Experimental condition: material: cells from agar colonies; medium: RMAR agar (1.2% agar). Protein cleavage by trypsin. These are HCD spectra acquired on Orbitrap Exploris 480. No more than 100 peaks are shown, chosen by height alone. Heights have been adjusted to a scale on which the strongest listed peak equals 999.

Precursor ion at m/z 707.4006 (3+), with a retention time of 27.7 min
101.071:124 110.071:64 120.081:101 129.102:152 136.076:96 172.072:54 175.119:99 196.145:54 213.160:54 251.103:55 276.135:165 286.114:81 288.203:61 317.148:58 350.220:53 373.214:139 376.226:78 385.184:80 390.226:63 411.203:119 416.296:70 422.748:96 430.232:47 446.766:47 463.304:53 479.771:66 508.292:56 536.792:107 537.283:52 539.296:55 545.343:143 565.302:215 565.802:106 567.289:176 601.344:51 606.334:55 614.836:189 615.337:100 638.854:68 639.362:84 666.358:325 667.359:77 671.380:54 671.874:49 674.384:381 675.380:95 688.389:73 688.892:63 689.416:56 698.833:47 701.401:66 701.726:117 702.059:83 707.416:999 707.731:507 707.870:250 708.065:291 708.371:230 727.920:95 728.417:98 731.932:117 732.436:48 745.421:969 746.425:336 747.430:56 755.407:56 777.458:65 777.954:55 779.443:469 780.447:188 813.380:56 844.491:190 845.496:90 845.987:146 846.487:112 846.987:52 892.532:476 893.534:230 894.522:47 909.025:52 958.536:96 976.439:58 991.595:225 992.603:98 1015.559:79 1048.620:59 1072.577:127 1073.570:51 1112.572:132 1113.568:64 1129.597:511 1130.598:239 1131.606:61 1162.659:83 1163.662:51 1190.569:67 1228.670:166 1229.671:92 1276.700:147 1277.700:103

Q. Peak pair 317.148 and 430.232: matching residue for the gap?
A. It works out to 113.084, which fits leucine or isoleucine (L/I) (residue mass 113.084).

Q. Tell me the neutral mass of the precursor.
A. First m/z − 1.00728, then × 3: 2119.180 Da.

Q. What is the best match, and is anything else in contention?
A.
* TSQLHVLIVGGGNVAEEKLR	very high

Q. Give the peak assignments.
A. Q immonium at 101.071; H immonium at 110.071; int. GN at 172.072; y(1) at 175.119; int. VL at 213.160; int. GGGN at 286.114; y(2) at 288.203; b(3) at 317.148; int. LHV at 350.220; y(6)^2 at 373.214; b(7)^2 at 390.226; y(3) at 416.296; y(7)^2 at 422.748; b(4) at 430.232; b(8)^2 at 446.766; int. LHVL at 463.304; y(8)^2 at 479.771; y(10)^2 at 536.792; a(5) at 539.296; y(4) at 545.343; y(11)^2 at 565.302; y(11)^2 M+1 at 565.802; b(5) at 567.289; y(12)^2 at 614.836; y(12)^2 M+1 at 615.337; b(13)^2 at 638.854; b(6) at 666.358; b(6) M+1 at 667.359; y(13)^2 at 671.380; y(5) at 674.384; b(14)^2 at 688.389; b(14)^2 M+1 at 688.892; precursor-H2O^3 at 701.401; precursor-NH3^3 at 701.726; precursor-NH3^3 M+1 at 702.059; y(14)^2 at 727.920; y(14)^2 M+1 at 728.417; y(6) at 745.421; y(6) M+1 at 746.425; y(6) M+2 at 747.430; y(15)^2 at 777.458; y(15)^2 M+1 at 777.954; b(7) at 779.443; b(7) M+1 at 780.447; y(7) at 844.491; y(7) M+1 at 845.496; y(16)^2 at 845.987; y(16)^2 M+1 at 846.487; y(16)^2 M+2 at 846.987; b(8) at 892.532; b(8) M+1 at 893.534; y(8) at 958.536; b(9) at 991.595; b(9) M+1 at 992.603; y(9) at 1015.559; b(10) at 1048.620; y(10) at 1072.577; y(11)-NH3 at 1112.572; y(11)-NH3 M+1 at 1113.568; y(11) at 1129.597; y(11) M+1 at 1130.598; y(11) M+2 at 1131.606; b(12) at 1162.659; b(12) M+1 at 1163.662; y(12) at 1228.670; y(12) M+1 at 1229.671; b(13) at 1276.700; b(13) M+1 at 1277.700

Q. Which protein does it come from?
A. precorrin-2 dehydrogenase (Celly_1974, F0RD95, Cellulophaga lytica), residues 13 to 32.

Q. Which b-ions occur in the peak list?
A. b3, b4, b5, b6, b7, b8, b9, b10, b12, b13 and b14.

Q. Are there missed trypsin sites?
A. 1 (after K18).

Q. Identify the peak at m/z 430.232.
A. At m/z 430.232 the ion is b(4), which denotes the first 4 residues (TSQL), charge 1+.